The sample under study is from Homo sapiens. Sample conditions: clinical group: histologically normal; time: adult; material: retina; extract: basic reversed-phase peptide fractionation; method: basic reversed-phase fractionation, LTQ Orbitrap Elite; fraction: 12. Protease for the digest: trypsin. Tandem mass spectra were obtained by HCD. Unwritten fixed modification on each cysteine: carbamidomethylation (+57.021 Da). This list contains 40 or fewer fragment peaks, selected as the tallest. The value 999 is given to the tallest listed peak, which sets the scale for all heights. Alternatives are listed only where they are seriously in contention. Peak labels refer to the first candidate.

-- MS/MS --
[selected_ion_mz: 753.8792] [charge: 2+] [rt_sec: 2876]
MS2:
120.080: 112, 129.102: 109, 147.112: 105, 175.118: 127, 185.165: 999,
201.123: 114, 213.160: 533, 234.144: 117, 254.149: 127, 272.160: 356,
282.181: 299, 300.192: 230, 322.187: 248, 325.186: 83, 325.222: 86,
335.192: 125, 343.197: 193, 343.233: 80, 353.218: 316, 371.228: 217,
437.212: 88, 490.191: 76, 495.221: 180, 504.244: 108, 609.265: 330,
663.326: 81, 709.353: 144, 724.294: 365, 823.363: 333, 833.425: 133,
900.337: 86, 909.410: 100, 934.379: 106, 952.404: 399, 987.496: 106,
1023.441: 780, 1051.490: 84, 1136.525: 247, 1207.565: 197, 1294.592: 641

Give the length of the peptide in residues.
Number of residues: 14.

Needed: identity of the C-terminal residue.
Lysine, i.e. K.

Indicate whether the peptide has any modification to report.
None.

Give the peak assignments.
{"129.102": "y1-H2O+", "147.112": "y1+", "185.165": "a2+", "201.123": "IS internal", "213.160": "b2+", "234.144": "y2+", "254.149": "ISA-H2O internal", "272.160": "ISA internal", "282.181": "b3-H2O+", "300.192": "b3+", "335.192": "y3+", "343.197": "SALA internal", "343.233": "a4+", "353.218": "b4-H2O+", "371.228": "b4+", "495.221": "y4+", "609.265": "y5+", "724.294": "y6+", "823.363": "y7+", "952.404": "y8+", "1023.441": "y9+", "1136.525": "y10+", "1207.565": "y11+", "1294.592": "y12+"}

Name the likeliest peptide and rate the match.
1. VISALAEVDNCTSK [99%]

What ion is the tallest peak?
m/z 185.165 corresponds to a2+, i.e. the first 2 residues (VI), charge 1+, minus CO.

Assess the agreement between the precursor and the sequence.
The deviation from the calculated m/z of 753.8771 is +2.8 ppm.

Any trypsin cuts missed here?
No, none.

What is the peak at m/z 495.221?
The annotation at m/z 495.221 is y4+, which stands for the last 4 residues (CTSK), charge 1+.